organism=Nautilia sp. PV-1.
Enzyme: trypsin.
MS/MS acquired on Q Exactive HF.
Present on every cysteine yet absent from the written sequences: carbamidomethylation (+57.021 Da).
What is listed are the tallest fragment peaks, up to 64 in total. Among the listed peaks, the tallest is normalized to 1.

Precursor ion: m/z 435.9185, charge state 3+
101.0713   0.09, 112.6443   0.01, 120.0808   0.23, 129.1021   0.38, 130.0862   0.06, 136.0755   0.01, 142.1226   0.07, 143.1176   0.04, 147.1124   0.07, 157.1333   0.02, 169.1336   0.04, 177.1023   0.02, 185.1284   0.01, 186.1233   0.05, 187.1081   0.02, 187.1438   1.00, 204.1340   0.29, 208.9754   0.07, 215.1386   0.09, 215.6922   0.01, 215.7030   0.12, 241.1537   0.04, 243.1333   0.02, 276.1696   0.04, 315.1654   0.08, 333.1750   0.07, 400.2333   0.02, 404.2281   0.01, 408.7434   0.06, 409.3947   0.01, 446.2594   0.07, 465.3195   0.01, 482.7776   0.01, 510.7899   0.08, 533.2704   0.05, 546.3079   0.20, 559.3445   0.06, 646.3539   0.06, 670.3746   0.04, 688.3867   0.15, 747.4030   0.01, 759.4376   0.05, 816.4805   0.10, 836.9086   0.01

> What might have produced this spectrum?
{"TIAGFKEILEGK": "99%"}

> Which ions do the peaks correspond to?
147.1124 -> y1; 204.1340 -> y2; 333.1750 -> y3; 446.2594 -> y4; 559.3445 -> y5; 688.3867 -> y6; 816.4805 -> y7; 408.7434 -> y7^2; 510.7899 -> y9^2; 546.3079 -> y10^2; 215.1386 -> b2; 747.4030 -> b7; 129.1021 -> y1-H2O; 130.0862 -> y1-NH3; 186.1233 -> y2-H2O; 187.1081 -> y2-NH3; 315.1654 -> y3-H2O; 670.3746 -> y6-H2O; 400.2333 -> y7-NH3^2; 187.1438 -> a2; 157.1333 -> internal IA-CO; 185.1284 -> internal IA; 243.1333 -> internal EI; 276.1696 -> internal FK; 404.2281 -> internal AGFK; 120.0808 -> imm(F)

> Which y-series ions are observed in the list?
y1, y2, y3, y4, y5, y6, y7, y9 and y10.

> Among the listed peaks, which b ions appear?
b2 and b7.